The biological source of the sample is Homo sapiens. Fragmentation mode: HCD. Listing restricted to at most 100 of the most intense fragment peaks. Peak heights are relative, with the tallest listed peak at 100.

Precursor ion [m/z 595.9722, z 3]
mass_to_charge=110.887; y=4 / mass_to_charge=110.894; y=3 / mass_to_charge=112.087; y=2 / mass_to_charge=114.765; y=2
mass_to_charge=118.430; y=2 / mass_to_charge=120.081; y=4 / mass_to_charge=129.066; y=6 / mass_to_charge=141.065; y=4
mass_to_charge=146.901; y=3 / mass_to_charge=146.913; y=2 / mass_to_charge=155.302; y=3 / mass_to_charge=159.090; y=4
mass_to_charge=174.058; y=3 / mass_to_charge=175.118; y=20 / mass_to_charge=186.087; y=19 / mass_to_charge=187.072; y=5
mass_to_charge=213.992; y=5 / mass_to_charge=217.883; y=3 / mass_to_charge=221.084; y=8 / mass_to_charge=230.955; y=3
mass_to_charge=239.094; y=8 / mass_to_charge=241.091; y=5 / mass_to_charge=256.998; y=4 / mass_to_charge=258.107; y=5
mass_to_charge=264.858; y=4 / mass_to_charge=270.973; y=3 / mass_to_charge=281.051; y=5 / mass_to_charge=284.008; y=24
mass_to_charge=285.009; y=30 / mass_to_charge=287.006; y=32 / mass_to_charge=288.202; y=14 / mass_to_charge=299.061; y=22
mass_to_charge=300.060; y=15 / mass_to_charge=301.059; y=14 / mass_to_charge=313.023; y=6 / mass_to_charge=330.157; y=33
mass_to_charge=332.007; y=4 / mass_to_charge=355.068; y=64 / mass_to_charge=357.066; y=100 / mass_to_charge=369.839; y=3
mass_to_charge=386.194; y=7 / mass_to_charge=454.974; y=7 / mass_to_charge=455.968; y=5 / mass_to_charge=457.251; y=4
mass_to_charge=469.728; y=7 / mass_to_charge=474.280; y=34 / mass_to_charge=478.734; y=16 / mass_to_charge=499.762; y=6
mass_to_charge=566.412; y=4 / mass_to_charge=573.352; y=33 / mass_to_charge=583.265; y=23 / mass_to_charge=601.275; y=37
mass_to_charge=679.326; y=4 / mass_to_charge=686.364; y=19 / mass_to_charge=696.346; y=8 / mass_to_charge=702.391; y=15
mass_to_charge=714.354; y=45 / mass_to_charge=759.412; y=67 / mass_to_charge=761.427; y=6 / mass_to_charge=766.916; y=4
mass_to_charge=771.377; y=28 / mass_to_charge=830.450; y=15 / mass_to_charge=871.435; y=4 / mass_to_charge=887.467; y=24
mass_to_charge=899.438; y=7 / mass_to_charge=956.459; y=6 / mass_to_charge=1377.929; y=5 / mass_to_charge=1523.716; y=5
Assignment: [Acetyl]-MRPSSLGQGAGEVWLR, probability 99%
Chemical formula: C77H124N24O23S; Theoretical neutral mass: 1784.8992 Da; Precursor mass error: -2.5 ppm; Intensity explained: 53%; Bonds covered: 13 of 15; Source protein: Fibroblast growth factor-binding protein 2 (FGFBP2, Q9BYJ0); Organism: Homo sapiens; Neutral mass: 1784.895 Da; Order taken from the database: P3-S5
Annotated peaks: 112.087 -> imm(R-NH3) | 129.066 -> internal-GA | 159.090 -> imm(W) | 174.058 -> b1 | 175.118 -> y1 | 186.087 -> internal-GQ | 187.072 -> internal-GE | 258.107 -> internal-AGE | 288.202 -> y2 | 330.157 -> b2 | 386.194 -> b7++ | 457.251 -> y3-NH3 | 469.728 -> b9-H2O++ | 474.280 -> y3 | 478.734 -> b9++ | 573.352 -> y4 | 583.265 -> b5-H2O | 601.275 -> b5 | 686.364 -> a6 | 696.346 -> b6-H2O | 702.391 -> y5 | 714.354 -> b6 | 759.412 -> y6 | 771.377 -> b7 | 830.450 -> y7 | 887.467 -> y8 | 899.438 -> b8 | 956.459 -> b9